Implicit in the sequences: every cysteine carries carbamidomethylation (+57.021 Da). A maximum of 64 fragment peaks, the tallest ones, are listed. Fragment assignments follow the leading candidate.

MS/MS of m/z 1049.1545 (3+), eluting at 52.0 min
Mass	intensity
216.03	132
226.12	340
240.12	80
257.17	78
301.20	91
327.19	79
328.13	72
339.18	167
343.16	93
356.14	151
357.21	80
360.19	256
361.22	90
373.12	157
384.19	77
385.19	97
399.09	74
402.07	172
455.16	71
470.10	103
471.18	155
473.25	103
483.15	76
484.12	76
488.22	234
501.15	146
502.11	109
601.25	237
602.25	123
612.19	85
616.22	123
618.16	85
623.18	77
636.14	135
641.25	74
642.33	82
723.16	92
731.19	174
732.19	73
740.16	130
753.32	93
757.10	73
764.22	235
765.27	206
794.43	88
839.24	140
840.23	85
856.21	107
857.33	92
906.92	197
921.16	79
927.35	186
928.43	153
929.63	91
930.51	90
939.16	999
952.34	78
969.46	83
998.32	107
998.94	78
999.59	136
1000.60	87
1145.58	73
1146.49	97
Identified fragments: 216.03 (b2), 301.20 (y5++), 327.19 (b3-H2O), 343.16 (y3-NH3), 360.19 (y3), 361.22 (y3 M+1), 384.19 (b4-H2O), 402.07 (b4), 471.18 (y4-NH3), 483.15 (b5-H2O), 484.12 (b5-NH3), 488.22 (y4), 501.15 (b5), 601.25 (y5), 602.25 (y5 M+1), 612.19 (b6-NH3), 764.22 (y6), 856.21 (b8), 927.35 (y7), 952.34 (b9-NH3), 969.46 (b9), 998.32 (y8)
Potential peptides:
1. NTEGVQQVIDGEPQM(+15.99)GGEDFAYYLQNVK (confidence 90%)
Mods: oxidation on M15
Chemical formula: C136H205N35O49S
Calculated mass: 3144.4346 Da
Mass error: +2.2 ppm
Intensity explained: 34%
Bonds covered: 11 of 27
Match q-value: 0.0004
Protein: Putative amidohydrolase YhaA (yhaA, O07598)
Location: 321-348
Organism: Bacillus subtilis
Observed mass: 3144.442 Da
Order not shown by the fragments: N1-T2, E3-G4, Q6-V8, D10-F20, N26-K28

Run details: Source species: Bacillus subtilis subsp. subtilis NCIB 3610 = ATCC 6051 = DSM 10. Sample details: strain: NCIB 3610; material: pellicle biofilm cells; time: 28 h. Proteins were proteolysed with trypsin. Peptide fragmentation: HCD. Low-resolution MS/MS; allow 0.5 m/z on fragment masses.